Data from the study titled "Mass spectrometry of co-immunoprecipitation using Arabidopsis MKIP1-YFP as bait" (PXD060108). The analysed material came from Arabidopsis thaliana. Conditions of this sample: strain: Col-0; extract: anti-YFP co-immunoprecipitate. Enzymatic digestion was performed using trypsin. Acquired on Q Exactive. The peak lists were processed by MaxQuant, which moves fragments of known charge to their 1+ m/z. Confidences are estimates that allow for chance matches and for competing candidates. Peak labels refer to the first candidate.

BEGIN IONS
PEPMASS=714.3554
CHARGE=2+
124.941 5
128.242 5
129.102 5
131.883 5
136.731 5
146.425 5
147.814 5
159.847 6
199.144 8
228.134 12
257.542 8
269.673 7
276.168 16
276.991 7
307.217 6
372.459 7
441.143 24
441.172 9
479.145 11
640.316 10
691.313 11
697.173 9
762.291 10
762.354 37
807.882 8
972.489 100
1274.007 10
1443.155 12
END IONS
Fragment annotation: y2 +TR = 276.168 | y5 +NWD = 691.313 | y6 +A = 762.354 | y8 +PI = 972.489 | b2 +LN = 228.134
Peptide: LNNNPIANWDTR
Confidence: 0.90
Modifications: none; Calculated monoisotopic mass: 1426.6953 Da; Error: +0.6 ppm; Backbone bonds with an ion: 5 of 11; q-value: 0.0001; Measured neutral mass: 1426.696 Da; Residues the ladder does not order: L1-N2, P5-I6, N8-D10, T11-R12